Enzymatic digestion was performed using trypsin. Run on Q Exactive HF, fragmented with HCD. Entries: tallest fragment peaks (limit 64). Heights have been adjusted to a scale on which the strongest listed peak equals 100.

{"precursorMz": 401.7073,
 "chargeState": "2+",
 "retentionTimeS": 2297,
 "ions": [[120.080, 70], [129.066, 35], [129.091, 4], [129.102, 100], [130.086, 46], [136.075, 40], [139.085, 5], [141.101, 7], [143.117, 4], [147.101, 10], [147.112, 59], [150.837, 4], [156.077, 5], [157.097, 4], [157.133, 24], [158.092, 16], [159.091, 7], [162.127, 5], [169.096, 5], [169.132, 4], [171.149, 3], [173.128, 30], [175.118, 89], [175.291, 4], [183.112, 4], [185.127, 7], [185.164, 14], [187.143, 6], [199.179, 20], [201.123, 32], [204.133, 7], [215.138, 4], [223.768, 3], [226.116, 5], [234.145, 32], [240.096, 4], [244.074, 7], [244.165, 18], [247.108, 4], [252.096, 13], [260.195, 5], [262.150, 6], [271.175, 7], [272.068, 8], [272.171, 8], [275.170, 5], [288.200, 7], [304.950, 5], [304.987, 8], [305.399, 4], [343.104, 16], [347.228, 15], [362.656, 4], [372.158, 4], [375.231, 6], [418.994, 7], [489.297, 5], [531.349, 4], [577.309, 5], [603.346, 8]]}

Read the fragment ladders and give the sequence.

Charge 2+ and m/z 401.7073 put the neutral mass of the precursor at 801.400 Da.

y-ion series, C-terminus onward, starting at 19.018 (water plus a proton):
y1 147.112: +128.094 = K
y2 234.145: +87.033 = S
y3 347.228: +113.083 = L/I
y5 531.349: +184.121 = a gap that could be A + L/I
From the last y ion to the whole peptide (MH+): 271.06 = a stretch of undetermined residues

Series: b; read from: N-terminus; start: a proton (1.007):
b ion 272.068: +271.061 = a stretch of undetermined residues
b ion 343.104: +71.036 = A

Joining the ladders at b 343.104 and y 347.228: 113.08 = L/I

These singly charged ions give only part of the sequence: [271.061]ALLSK. Any L could be I.

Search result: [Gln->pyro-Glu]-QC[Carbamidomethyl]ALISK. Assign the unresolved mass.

Gap 271.061 -> [Gln->pyro-Glu]-QC[Carbamidomethyl] (271.063)
Its calculated mass is 801.405 Da, and the precursor gives 801.400.

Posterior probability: 0.98
Ion assignments: [(147.11, "y1 +K"), (234.15, "y2 +S"), (347.23, "y3 +I"), (531.35, "y5 +AL"), (272.07, "b2 +[Gln->pyro-Glu]-QC[Carbamidomethyl]"), (343.10, "b3 +A"), (129.10, "y1-H2O"), (130.09, "y1-NH3"), (244.07, "a2")]